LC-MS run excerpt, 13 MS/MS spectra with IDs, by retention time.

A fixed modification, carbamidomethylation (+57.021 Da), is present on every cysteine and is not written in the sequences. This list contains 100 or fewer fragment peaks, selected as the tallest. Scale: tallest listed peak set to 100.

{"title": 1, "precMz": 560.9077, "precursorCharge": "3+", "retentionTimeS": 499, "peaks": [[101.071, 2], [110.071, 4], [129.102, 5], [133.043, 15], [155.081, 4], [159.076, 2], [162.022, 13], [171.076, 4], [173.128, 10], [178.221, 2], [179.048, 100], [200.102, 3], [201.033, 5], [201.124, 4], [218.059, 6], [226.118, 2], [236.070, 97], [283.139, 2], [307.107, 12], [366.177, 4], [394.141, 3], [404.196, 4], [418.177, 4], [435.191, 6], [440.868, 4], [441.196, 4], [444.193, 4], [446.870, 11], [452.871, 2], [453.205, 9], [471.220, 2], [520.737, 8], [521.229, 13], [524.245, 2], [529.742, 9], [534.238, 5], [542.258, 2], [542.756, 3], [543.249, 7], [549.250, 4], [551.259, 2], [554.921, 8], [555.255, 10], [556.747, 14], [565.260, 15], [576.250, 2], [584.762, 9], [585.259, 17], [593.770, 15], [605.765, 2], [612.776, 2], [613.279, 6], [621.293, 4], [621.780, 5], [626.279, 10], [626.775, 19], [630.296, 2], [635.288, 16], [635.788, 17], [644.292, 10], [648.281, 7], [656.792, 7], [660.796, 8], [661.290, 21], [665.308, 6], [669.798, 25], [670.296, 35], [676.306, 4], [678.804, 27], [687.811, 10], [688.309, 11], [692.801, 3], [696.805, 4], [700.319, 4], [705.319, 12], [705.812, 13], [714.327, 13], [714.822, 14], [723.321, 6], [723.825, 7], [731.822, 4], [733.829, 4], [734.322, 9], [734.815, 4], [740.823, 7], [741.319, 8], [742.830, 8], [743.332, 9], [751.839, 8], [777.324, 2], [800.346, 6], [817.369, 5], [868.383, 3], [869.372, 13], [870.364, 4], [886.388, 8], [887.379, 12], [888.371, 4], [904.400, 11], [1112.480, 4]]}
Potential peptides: {"QASQHHGASPGAGTSAGC": "almost certain"}
Mods: only the fixed ones
Fragment ions: a1 at 101.071, imm H at 110.071, imm C(cam) at 133.043, int. PG at 155.081, int. AS at 159.076, y1 at 179.048, b2 at 200.102, y2-H2O at 218.059, int. PGA at 226.118, y2 at 236.070, int. PGAG at 283.139, y3 at 307.107, y4 at 394.141, b9-NH3++ at 444.193, int. PGAGTS at 471.220, b11-H2O++ at 520.737, b11-NH3++ at 521.229, b11++ at 529.742, b5-H2O at 534.238, b12-NH3++ at 556.747, b12++ at 565.260, b13-H2O++ at 584.762, b13-NH3++ at 585.259, b13++ at 593.770, b14-H2O++ at 635.288, b14-H2O++ iso1 at 635.788, b14++ at 644.292, b15-H2O++ at 678.804, b15++ at 687.811, b15++ iso1 at 688.309, b16-H2O++ at 714.327, b16-NH3++ at 714.822, y16++ at 741.319, b17-H2O++ at 742.830, b17-NH3++ at 743.332, b17++ at 751.839, y9 at 777.324, b8-NH3 at 800.346, b8 at 817.369, b9-H2O at 886.388, b9-NH3 at 887.379, b9-NH3 iso1 at 888.371, b9 at 904.400, b12-NH3 at 1112.480

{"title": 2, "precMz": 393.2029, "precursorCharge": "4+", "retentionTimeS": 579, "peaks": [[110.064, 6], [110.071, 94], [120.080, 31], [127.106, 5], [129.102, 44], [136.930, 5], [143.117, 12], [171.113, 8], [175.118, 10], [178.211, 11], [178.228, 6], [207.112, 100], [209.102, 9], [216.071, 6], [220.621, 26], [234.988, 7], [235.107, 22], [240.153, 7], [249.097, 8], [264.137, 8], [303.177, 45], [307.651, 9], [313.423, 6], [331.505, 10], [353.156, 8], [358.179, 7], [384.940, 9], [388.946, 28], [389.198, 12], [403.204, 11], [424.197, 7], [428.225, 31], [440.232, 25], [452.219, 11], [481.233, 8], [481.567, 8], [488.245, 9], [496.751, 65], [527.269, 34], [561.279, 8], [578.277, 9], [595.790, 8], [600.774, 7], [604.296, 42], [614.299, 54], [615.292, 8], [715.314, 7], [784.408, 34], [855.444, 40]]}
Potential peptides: {"KSFSQHAGLSSHQR": "almost certain"}
Mods: none
Fragment ions: imm H at 110.071, imm F at 120.080, int. GL-CO at 143.117, int. GL at 171.113, y1 at 175.118, int. SF-CO at 207.112, int. HA at 209.102, y3++ at 220.621, int. SF at 235.107, y4++ at 264.137, y2 at 303.177, y5++ at 307.651, y9+++ at 331.505, int. SQH at 353.156, b6++ at 358.179, precursor-NH3++++ at 388.946, precursor-NH3++++ iso1 at 389.198, y11+++ at 403.204, int. SQHA at 424.197, y8++ at 428.225, y3 at 440.232, y12+++ at 452.219, y13+++ at 481.233, y13+++ iso1 at 481.567, y9-NH3++ at 488.245, y9++ at 496.751, y4 at 527.269, y11-NH3++ at 595.790, y11++ at 604.296, y5 at 614.299, y5 iso1 at 615.292, y7 at 784.408, y8 at 855.444

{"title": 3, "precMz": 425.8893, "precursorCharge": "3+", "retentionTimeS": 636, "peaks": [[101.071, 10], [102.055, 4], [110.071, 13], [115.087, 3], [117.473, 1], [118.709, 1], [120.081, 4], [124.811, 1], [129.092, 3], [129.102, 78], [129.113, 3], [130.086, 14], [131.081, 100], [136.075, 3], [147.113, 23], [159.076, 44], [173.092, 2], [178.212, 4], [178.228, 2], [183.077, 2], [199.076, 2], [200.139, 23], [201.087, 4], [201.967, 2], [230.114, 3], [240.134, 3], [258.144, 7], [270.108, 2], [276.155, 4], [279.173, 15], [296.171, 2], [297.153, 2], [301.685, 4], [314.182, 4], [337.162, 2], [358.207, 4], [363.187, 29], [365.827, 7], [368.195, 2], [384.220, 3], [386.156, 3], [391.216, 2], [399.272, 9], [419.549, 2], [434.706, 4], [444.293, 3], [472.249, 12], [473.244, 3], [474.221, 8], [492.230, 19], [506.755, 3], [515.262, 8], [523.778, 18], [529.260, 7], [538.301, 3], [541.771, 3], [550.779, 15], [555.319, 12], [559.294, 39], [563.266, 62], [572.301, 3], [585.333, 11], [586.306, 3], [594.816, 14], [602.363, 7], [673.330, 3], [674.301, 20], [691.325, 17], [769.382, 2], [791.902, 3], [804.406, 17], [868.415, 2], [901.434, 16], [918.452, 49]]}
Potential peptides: {"SAAKNLQAESEK": "almost certain"}
Mods: none
Fragment ions: imm Q at 101.071, imm E at 102.055, y1-H2O at 129.102, y1-NH3 at 130.086, a2 at 131.081, y1 at 147.113, b2 at 159.076, y3-H2O++ at 173.092, int. AE-H2O at 183.077, int. AK at 200.139, int. AE at 201.087, b3 at 230.114, y2-H2O at 258.144, y2 at 276.155, int. AKN at 314.182, y6-H2O++ at 337.162, b4 at 358.207, y3 at 363.187, b5 at 472.249, b5 iso1 at 473.244, y4-H2O at 474.221, y4 at 492.230, y9-NH3++ at 515.262, y9++ at 523.778, y10-NH3++ at 550.779, y10++ at 559.294, y5 at 563.266, b6 at 585.333, y11-NH3++ at 586.306, y11++ at 594.816, y6-NH3 at 674.301, y6 at 691.325, y7 at 804.406, y8-NH3 at 901.434, y8 at 918.452

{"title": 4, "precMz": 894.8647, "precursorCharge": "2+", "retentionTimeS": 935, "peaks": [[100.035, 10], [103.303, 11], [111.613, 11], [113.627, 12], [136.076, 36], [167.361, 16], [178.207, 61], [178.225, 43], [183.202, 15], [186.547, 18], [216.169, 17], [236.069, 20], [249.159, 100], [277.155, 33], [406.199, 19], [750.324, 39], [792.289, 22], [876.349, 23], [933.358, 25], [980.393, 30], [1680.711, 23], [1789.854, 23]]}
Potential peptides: {"LYECNETEKTGNNGC": "highly likely"}
Mods: only the fixed ones
Fragment ions: imm Y at 136.076, y2 at 236.069, a2 at 249.159, b2 at 277.155, b3 at 406.199, y7 at 750.324, b6-NH3 at 792.289, y9 at 980.393

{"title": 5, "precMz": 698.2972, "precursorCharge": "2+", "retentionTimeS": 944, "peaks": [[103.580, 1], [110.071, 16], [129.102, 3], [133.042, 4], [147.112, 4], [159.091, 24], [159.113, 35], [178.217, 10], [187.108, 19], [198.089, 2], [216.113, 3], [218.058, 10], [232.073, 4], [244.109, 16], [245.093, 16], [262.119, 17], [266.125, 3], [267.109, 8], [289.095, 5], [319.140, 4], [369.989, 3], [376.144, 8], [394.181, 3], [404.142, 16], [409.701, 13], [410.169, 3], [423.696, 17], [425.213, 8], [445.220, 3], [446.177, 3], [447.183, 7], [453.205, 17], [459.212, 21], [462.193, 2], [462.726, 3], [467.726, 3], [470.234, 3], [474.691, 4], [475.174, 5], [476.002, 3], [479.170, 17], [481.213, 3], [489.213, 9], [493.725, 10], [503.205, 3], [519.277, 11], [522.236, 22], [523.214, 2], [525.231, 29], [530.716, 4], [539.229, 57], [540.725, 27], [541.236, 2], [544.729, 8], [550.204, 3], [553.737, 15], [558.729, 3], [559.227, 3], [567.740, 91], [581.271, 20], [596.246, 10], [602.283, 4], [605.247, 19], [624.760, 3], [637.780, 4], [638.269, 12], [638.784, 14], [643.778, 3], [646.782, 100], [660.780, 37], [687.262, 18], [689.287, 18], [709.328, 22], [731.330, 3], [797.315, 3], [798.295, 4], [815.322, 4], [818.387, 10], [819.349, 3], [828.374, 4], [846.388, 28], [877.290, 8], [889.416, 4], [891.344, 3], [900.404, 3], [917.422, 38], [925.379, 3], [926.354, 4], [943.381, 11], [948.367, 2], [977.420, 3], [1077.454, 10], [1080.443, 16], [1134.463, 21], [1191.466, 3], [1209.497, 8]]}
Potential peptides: {"SVEHQQHACGWG": "almost certain"}
Mods: only the fixed ones
Fragment ions: imm H at 110.071, imm C(cam) at 133.042, imm W at 159.091, a2 at 159.113, b2 at 187.108, int. CG at 218.058, int. AC at 232.073, y2-H2O at 244.109, y2 at 262.119, int. HQ at 266.125, int. EH at 267.109, int. ACG at 289.095, y3 at 319.140, int. HQQ at 394.181, int. CGW at 404.142, b7++ at 423.696, a4 at 425.213, b4 at 453.205, b8++ at 459.212, int. ACGW at 475.174, y4 at 479.170, b9-NH3++ at 530.716, b9++ at 539.229, y9++ at 540.725, y9++ iso1 at 541.236, y5 at 550.204, b10-H2O++ at 558.729, b10-NH3++ at 559.227, b10++ at 567.740, b5 at 581.271, y10-H2O++ at 596.246, y10++ at 605.247, b11++ at 660.780, y6 at 687.262, precursor-H2O++ at 689.287, b6 at 709.328, y7-NH3 at 798.295, y7 at 815.322, a7 at 818.387, b7-H2O at 828.374, b7 at 846.388, a8 at 889.416, b8-NH3 at 900.404, b8 at 917.422, y8-NH3 at 926.354, y8 at 943.381, b9 at 1077.454, y9 at 1080.443, b10 at 1134.463, y10-H2O at 1191.466, y10 at 1209.497

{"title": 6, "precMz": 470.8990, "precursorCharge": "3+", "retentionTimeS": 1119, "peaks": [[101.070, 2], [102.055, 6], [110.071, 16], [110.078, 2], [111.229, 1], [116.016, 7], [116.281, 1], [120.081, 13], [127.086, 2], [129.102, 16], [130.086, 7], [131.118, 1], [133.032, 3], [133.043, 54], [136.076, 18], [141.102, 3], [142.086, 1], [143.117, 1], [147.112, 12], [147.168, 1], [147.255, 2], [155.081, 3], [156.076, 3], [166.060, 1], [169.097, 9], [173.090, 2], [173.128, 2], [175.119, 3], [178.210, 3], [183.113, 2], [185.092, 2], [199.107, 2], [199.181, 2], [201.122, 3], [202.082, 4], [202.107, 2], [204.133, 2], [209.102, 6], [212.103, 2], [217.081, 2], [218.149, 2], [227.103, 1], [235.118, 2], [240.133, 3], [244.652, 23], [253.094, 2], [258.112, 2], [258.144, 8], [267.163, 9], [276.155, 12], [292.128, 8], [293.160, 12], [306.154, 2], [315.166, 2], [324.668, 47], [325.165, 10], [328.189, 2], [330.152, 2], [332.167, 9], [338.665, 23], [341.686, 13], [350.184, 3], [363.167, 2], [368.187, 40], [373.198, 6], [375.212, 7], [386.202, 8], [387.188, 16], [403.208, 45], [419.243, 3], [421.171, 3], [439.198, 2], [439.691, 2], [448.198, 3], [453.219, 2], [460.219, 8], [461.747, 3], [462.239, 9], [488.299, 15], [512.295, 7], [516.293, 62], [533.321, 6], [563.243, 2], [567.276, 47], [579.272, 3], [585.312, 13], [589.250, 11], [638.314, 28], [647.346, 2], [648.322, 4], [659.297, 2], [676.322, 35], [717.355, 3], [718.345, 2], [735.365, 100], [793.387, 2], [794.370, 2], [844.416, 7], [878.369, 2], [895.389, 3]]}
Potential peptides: {"PPHALCPAYQEK": "almost certain"}
Mods: only the fixed ones
Fragment ions: imm Q at 101.070, imm E at 102.055, imm H at 110.071, y1-H2O at 129.102, y1-NH3 at 130.086, imm C(cam) at 133.043, imm Y at 136.076, int. PA-CO at 141.102, y1 at 147.112, int. PA at 169.097, b4++ at 202.107, int. HA at 209.102, int. PH at 235.118, int. QE at 258.112, y2-H2O at 258.144, y2 at 276.155, int. YQ at 292.128, int. PHA at 306.154, b3 at 332.167, b6++ at 338.665, int. AYQ at 363.167, y6++ at 368.187, a4 at 375.212, y3-H2O at 386.202, b7++ at 387.188, b4 at 403.208, int. PHAL at 419.243, int. YQE at 421.171, y7-H2O++ at 439.198, y7-NH3++ at 439.691, y7++ at 448.198, int. PAYQ at 460.219, a5 at 488.299, b5 at 516.293, y4 at 567.276, int. PHALC at 579.272, y5 at 638.314, y11-H2O++ at 648.322, b6 at 676.322, y6-H2O at 717.355, y6-NH3 at 718.345, y6 at 735.365, b8 at 844.416, y7-NH3 at 878.369, y7 at 895.389

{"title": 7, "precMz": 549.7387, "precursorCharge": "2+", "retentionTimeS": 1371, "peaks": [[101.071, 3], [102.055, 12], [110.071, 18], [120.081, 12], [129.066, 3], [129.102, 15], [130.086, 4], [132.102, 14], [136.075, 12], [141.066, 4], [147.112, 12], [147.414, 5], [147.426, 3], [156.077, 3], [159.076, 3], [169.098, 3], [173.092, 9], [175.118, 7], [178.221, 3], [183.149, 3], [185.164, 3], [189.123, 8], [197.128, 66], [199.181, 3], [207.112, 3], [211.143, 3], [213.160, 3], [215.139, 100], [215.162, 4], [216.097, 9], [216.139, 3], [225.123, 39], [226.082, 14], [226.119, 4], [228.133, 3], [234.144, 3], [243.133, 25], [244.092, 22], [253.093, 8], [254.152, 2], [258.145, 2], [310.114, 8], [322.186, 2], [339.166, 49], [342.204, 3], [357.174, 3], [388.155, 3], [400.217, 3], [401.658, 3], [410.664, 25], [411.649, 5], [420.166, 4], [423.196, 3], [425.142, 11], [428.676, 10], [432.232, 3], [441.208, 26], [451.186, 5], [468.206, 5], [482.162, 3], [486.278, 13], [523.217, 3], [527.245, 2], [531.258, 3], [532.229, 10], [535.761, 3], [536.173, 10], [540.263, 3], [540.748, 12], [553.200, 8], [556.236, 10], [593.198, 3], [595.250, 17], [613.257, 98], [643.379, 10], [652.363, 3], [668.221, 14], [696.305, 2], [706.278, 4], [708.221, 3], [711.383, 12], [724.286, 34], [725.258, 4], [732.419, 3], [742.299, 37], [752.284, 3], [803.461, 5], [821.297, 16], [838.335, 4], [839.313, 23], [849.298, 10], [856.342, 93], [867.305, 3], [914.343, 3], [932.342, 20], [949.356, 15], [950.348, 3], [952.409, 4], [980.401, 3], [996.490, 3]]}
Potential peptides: {"ELNEGDHDGL": "almost certain"}
Mods: none
Fragment ions: a1 at 102.055, imm H at 110.071, y1 at 132.102, y2 at 189.123, a2 at 215.139, int. NE-CO at 216.097, a2 iso1 at 216.139, b2-H2O at 225.123, int. NE-H2O at 226.082, int. LN at 228.133, b2 at 243.133, int. NE at 244.092, int. DH at 253.093, int. GDH at 310.114, b3-H2O at 339.166, b3 at 357.174, y8-NH3++ at 420.166, y4-H2O at 423.196, int. GDHD at 425.142, y8++ at 428.676, y4 at 441.208, b4-H2O at 468.206, y5 at 556.236, y6-H2O at 595.250, y6 at 613.257, y7-H2O at 724.286, y7 at 742.299, y8-H2O at 838.335, y8-NH3 at 839.313, y8 at 856.342, b9-H2O at 949.356, b9-NH3 at 950.348

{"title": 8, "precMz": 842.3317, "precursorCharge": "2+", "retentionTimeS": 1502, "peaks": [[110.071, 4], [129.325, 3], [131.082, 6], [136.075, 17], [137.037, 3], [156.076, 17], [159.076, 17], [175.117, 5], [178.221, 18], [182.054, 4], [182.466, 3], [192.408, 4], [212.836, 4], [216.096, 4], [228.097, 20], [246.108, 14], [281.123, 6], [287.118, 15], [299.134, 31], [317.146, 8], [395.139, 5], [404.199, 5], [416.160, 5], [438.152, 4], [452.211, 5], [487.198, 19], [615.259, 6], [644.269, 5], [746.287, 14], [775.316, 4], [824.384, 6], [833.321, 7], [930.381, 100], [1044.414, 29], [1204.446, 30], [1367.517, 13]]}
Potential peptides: {"SASAYCNPSMQAEMH": "almost certain"}
Mods: only the fixed ones
Fragment ions: imm H at 110.071, a2 at 131.082, imm Y at 136.075, y1 at 156.076, b2 at 159.076, b3-H2O at 228.097, b3 at 246.108, y2 at 287.118, b4-H2O at 299.134, b4 at 317.146, int. AYC at 395.139, y3 at 416.160, y4 at 487.198, y5 at 615.259, int. PSMQAE at 644.269, y6 at 746.287, y7 at 833.321, y8 at 930.381, y9 at 1044.414, y10 at 1204.446, y11 at 1367.517

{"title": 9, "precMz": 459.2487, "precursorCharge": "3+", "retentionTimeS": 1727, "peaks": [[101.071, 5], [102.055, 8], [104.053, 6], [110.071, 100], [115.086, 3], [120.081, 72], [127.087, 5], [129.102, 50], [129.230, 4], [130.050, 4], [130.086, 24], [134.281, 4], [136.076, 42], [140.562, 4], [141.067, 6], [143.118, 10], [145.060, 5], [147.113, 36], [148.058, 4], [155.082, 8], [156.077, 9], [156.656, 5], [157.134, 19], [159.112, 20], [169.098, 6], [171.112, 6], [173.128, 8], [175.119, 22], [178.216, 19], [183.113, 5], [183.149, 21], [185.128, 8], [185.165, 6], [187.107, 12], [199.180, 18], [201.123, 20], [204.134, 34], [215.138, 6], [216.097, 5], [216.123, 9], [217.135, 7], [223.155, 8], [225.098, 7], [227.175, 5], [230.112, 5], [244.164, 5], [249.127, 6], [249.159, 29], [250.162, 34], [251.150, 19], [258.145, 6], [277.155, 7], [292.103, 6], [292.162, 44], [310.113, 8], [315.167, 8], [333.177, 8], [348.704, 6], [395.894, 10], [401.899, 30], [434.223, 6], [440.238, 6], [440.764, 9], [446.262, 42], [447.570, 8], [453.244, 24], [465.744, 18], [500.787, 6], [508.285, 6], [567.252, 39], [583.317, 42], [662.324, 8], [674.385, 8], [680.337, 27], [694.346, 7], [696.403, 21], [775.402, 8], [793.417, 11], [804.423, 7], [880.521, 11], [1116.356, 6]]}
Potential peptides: {"GDHSVALLHLEGK": "almost certain"}
Mods: none
Fragment ions: imm E at 102.055, imm H at 110.071, y1-H2O at 129.102, y1-NH3 at 130.086, int. VA-CO at 143.118, a2 at 145.060, y1 at 147.113, int. AL-CO at 157.134, int. VA at 171.112, int. AL at 185.128, y2-NH3 at 187.107, int. LL-CO at 199.180, y2 at 204.134, int. LH-CO at 223.155, int. HS at 225.098, int. LL at 227.175, int. LH at 251.150, int. SVA at 258.145, b3-H2O at 292.103, y5++ at 292.162, b3 at 310.113, y3-H2O at 315.167, y3 at 333.177, y6++ at 348.704, y11+++ at 401.899, y12+++ at 440.238, y8++ at 440.764, y4 at 446.262, precursor-H2O+++ at 453.244, b9++ at 465.744, b6 at 567.252, y5 at 583.317, b7-H2O at 662.324, b7 at 680.337, y6 at 696.403, b8-H2O at 775.402, b8 at 793.417, y8 at 880.521

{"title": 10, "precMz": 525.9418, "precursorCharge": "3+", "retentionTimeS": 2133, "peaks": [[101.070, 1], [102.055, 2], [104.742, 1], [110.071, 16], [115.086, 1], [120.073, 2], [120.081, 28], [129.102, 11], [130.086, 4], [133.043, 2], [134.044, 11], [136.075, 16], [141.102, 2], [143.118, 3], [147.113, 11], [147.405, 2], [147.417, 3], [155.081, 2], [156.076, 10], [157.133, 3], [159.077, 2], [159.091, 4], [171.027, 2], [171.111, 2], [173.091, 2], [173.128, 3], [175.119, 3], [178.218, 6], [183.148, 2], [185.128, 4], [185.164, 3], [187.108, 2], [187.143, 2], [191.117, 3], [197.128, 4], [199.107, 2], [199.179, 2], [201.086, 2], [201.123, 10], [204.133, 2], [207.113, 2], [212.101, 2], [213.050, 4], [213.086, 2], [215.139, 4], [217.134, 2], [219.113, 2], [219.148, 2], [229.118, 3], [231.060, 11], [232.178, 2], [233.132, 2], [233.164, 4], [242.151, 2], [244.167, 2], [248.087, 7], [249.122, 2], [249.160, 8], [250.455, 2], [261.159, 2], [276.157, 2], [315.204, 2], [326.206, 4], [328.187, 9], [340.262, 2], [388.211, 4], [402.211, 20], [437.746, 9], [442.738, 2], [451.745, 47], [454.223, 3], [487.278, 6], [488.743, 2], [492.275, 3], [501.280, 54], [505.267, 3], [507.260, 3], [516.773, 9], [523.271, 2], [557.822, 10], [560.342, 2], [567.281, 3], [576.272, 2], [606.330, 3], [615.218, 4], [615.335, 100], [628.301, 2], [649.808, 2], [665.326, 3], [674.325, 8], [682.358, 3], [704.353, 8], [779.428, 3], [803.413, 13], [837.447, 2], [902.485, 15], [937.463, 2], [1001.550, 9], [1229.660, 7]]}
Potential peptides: {"SGTAHIHVVVLDVND": "almost certain"}
Mods: none
Fragment ions: imm H at 110.071, y1 at 134.044, int. TA-H2O at 155.081, int. GT at 159.077, int. TA at 173.091, int. LD-CO at 201.123, int. LD at 229.118, y2-NH3 at 231.060, y2 at 248.087, int. VLD at 328.187, int. HIH at 388.211, b8++ at 402.211, b9-H2O++ at 442.738, b9++ at 451.745, int. HIHV at 487.278, b10-H2O++ at 492.275, b10++ at 501.280, y9++ at 505.267, b11++ at 557.822, b6 at 567.281, b12-H2O++ at 606.330, b12++ at 615.335, b7 at 704.353, b8 at 803.413, b9 at 902.485, b10 at 1001.550, b12 at 1229.660

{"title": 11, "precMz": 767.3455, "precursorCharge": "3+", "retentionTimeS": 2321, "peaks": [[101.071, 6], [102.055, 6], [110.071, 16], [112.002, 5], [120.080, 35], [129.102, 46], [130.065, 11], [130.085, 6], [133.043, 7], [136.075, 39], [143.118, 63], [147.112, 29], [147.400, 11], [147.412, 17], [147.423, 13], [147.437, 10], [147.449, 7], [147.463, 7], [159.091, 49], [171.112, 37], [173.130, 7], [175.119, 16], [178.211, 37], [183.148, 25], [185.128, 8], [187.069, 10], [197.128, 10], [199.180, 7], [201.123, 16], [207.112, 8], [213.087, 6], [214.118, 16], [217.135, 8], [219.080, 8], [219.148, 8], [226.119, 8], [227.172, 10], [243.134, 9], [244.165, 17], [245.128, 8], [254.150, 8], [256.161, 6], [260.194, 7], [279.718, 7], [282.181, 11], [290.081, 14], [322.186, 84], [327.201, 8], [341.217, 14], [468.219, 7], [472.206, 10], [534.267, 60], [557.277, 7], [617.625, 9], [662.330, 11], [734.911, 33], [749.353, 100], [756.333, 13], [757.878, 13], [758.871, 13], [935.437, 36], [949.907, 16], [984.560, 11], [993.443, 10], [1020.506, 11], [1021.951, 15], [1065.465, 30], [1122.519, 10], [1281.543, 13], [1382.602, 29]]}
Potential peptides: {"GLSGSCEVKTCWWSQPDFR": "almost certain"}
Mods: only the fixed ones
Fragment ions: imm Q at 101.071, imm E at 102.055, imm F at 120.080, imm C(cam) at 133.043, a2 at 143.118, imm W at 159.091, b2 at 171.112, int. LS-CO at 173.130, y1 at 175.119, int. LS at 201.123, int. PD at 213.087, int. QP at 226.119, int. CE at 290.081, y2 at 322.186, y7++ at 468.219, y4 at 534.267, y5 at 662.330, y6 at 749.353, y7 at 935.437, y14++ at 949.907, y15++ at 993.443, y16++ at 1021.951, y17++ at 1065.465, y9 at 1281.543, y10 at 1382.602

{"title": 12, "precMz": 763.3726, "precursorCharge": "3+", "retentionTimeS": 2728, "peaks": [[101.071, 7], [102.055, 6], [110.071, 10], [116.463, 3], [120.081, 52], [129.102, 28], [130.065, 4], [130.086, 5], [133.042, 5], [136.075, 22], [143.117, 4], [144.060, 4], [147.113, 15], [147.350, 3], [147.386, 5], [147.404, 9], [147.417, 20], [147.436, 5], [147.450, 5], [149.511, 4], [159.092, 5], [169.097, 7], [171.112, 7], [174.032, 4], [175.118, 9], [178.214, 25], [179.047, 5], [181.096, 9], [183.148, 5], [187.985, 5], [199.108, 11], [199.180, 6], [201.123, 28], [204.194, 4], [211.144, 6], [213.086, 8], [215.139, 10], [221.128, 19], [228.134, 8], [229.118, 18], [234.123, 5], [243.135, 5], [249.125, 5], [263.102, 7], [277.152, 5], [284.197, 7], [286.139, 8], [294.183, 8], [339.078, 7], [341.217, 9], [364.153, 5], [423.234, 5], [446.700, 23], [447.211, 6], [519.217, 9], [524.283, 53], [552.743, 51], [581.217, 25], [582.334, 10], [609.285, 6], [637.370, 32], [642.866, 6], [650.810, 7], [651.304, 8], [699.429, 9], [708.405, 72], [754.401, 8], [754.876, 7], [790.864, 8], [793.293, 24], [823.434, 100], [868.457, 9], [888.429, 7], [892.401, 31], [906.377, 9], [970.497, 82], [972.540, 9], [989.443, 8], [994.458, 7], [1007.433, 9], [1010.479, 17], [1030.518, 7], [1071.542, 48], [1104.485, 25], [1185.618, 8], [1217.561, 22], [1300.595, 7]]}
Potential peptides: {"PTIPHACDPDLTFDAITTFR": "almost certain"}
Mods: only the fixed ones
Fragment ions: imm H at 110.071, imm F at 120.081, imm C(cam) at 133.042, a2 at 171.112, y1 at 175.118, b2-H2O at 181.096, int. IP-CO at 183.148, b2 at 199.108, int. DL-CO at 201.123, int. IP at 211.144, int. DP at 213.086, int. TI at 215.139, int. TF-CO at 221.128, int. DL at 229.118, int. TF at 249.125, int. FD at 263.102, a3 at 284.197, b3-H2O at 294.183, int. TFD at 364.153, y3 at 423.234, b8++ at 446.700, y4 at 524.283, b10++ at 552.743, int. PHACD at 581.217, b11++ at 609.285, y5 at 637.370, b12-H2O++ at 650.810, b12-H2O++ iso1 at 651.304, y6 at 708.405, b14++ at 790.864, y7 at 823.434, b8 at 892.401, y8 at 970.497, b9 at 989.443, y9 at 1071.542, b10 at 1104.485, b11 at 1217.561, b12-H2O at 1300.595

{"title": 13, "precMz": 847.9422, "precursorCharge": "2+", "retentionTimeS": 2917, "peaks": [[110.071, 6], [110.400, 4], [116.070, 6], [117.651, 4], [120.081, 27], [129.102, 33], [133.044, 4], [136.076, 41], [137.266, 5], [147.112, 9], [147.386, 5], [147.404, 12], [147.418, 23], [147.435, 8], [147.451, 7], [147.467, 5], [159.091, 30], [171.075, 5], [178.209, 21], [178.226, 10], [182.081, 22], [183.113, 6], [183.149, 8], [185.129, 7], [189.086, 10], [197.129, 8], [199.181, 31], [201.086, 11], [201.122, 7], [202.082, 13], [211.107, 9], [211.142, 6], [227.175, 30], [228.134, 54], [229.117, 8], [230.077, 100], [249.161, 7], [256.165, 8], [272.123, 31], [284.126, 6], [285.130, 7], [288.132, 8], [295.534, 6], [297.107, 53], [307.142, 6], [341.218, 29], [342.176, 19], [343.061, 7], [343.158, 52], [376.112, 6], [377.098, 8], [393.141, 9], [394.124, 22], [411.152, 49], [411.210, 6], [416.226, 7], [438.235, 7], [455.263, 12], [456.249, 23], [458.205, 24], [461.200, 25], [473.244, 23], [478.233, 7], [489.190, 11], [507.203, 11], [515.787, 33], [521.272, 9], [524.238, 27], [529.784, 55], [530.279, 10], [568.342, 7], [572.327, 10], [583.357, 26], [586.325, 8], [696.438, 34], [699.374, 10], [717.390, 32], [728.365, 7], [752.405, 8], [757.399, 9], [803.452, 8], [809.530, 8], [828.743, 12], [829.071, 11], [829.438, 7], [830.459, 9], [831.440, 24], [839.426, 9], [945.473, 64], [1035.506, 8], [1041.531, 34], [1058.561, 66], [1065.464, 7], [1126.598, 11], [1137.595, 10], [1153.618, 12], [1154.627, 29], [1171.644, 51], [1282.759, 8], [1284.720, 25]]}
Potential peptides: {"STTWKLNNLLLNDY": "almost certain"}
Mods: none
Fragment ions: imm Y at 136.076, imm W at 159.091, b2-H2O at 171.075, y1 at 182.081, b2 at 189.086, int. LL-CO at 199.181, int. ND-CO at 202.082, int. LL at 227.175, int. LN at 228.134, int. ND at 230.077, b3-H2O at 272.123, int. TW at 288.132, y2 at 297.107, int. NLL at 341.218, int. LNN at 342.176, int. LND at 343.158, y3-H2O at 393.141, y3-NH3 at 394.124, y3 at 411.152, b7++ at 416.226, int. LNNL at 455.263, int. LLND at 456.249, b4-H2O at 458.205, b8++ at 473.244, y4-NH3 at 507.203, b9-NH3++ at 521.272, y4 at 524.238, b9++ at 529.784, b9++ iso1 at 530.279, b10++ at 586.325, b6-H2O at 699.374, b6 at 717.390, b13++ at 757.399, b7 at 831.440, precursor-NH3++ at 839.426, b8 at 945.473, b9-NH3 at 1041.531, b9 at 1058.561, b10-H2O at 1153.618, b10-NH3 at 1154.627, b10 at 1171.644, b11 at 1284.720

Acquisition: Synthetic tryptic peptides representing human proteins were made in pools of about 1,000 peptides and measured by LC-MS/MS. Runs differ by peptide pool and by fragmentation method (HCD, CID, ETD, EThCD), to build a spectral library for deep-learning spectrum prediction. Experimental condition: run type: standard; material: synthetic tryptic peptide pool. Spectra from Orbitrap Fusion ETD, fragmentation method HCD. Source: synthetic peptides.